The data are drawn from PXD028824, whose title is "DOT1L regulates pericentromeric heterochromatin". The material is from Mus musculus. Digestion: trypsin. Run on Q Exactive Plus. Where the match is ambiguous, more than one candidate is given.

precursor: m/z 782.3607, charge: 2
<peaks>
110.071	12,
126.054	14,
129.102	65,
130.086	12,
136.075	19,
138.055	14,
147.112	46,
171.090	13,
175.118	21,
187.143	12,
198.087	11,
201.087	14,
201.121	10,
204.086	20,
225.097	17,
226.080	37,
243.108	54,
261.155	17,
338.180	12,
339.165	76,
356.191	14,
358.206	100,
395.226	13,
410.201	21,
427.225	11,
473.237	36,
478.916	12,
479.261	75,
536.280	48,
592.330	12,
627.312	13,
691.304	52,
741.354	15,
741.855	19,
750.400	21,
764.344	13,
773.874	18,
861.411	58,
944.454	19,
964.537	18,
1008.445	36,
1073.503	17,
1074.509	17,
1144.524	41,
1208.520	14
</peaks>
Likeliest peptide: QNLAEM(ox)GLAM(ox)DPNK
ID confidence: confident, 99%
Molecular formula: C63H106N18O24S2; Calculated monoisotopic mass: 1562.7069 Da; Precursor error: -0.0 ppm; Intensity explained: 62%; Protein match: Nucleolar protein 16 (Nop16, Q9CPT5); Location: 51-64; Protein's organism: Mus musculus; Observed mass: 1562.707 Da
Ions assigned:
mz,ion
129.102,y1-H2O
130.086,y1-NH3
147.112,y1
201.087,int AE
225.097,b2-H2O
226.080,b2-NH3
243.108,b2
261.155,y2
338.180,b3-H2O
339.165,b3-NH3
356.191,b3
358.206,y3
410.201,b4-NH3
427.225,b4
473.237,y4
691.304,y6
861.411,y8
944.454,b9
1008.445,y9
1144.524,y11-CH4SO
1208.520,y11